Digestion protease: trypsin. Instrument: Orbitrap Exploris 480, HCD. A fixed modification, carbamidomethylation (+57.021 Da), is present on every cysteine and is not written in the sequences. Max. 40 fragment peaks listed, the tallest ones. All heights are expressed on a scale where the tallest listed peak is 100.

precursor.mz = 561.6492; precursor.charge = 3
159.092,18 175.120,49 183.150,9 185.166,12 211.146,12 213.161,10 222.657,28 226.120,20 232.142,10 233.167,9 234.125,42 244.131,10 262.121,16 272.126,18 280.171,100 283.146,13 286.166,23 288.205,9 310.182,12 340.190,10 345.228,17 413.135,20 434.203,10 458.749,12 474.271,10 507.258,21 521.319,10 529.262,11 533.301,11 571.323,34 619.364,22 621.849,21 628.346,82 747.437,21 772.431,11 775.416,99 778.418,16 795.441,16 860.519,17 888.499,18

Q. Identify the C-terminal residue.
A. Arginine, R.

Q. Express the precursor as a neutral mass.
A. That works out to 1681.926 Da: (m/z − 1.00728) × 3.

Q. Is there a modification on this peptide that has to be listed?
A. No modifications to list.

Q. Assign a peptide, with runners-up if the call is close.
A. QKAPLEQIFGPEIGR
Confidence: very high, 99%

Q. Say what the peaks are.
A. y1 at 175.120, y2 at 232.142, y3 at 345.228, y4 at 474.271, y5 at 571.323, y5(2+) at 286.166, y6 at 628.346, y7 at 775.416, y8 at 888.499, b7 at 795.441, b7-NH3 at 778.418, int PL-CO at 183.150, int PL at 211.146, int PLE at 340.190

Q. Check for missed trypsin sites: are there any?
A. Missed cleavage count: 1; located after K2.

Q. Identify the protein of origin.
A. Rieske domain-containing protein (A0A8R2AIR2), residues 381 to 395; the same sequence is also encoded elsewhere (other genes: 1).